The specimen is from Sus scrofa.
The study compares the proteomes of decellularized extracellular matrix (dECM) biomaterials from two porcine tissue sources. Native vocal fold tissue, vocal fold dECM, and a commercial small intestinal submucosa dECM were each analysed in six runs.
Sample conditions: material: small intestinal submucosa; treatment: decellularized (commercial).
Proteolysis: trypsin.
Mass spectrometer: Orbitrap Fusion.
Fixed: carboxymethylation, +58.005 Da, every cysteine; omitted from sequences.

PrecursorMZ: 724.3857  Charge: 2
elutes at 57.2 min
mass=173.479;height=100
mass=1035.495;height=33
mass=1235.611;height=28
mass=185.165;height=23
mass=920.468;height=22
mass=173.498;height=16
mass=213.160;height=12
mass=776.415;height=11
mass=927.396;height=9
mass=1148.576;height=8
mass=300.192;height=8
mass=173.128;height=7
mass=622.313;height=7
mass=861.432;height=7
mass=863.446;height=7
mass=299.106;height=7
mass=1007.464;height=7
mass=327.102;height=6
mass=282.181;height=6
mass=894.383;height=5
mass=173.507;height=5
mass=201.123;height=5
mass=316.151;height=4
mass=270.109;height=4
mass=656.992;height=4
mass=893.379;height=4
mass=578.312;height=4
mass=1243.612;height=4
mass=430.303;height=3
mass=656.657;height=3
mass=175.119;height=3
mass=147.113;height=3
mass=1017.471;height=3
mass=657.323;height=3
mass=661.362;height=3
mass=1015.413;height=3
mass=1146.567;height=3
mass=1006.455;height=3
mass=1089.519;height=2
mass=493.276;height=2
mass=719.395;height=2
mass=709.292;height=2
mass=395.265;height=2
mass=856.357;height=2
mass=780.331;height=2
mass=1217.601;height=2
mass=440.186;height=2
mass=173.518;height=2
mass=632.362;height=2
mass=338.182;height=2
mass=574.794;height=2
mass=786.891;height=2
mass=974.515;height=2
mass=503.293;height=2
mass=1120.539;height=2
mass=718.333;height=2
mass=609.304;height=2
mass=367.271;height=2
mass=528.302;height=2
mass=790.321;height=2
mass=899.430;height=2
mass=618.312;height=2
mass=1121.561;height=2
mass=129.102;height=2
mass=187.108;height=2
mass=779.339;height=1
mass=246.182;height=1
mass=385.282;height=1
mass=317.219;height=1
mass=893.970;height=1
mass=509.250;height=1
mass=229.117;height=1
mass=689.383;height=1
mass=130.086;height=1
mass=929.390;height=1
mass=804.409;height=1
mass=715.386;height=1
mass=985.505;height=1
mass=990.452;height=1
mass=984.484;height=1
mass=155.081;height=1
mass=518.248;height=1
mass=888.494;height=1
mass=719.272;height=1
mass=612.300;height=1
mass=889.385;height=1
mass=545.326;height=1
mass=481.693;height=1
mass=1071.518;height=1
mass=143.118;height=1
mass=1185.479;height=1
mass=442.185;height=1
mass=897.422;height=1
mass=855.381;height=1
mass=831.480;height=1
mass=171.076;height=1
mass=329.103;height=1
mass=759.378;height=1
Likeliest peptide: LVSLDGSGSSDLAVK
Probability: 0.99
Not ruled out: n/a
Mass error: +0.2 ppm
Bonds covered: 13 of 14
Order not fixed by the main ion series: L1-V2
Peaks accounted for:
147.113	y1+
246.182	y2+
317.219	y3+
430.303	y4+
545.326	y5+
632.362	y6+
719.395	y7+
776.415	y8+
863.446	y9+
920.468	y10+
1035.495	y11+
518.248	y11++
1148.576	y12+
574.794	y12++
1235.611	y13+
618.312	y13++
213.160	b2+
300.192	b3+
528.302	b5+
129.102	y1-H2O+
130.086	y1-NH3+
509.250	y11-H2O++
1217.601	y13-H2O+
609.304	y13-H2O++
282.181	b3-H2O+
395.265	b4-H2O+
185.165	a2+
715.386	prec-H2O++
173.128	SL-CO internal
187.108	VS internal
201.123	SL internal
229.117	LD internal
316.151	SLD internal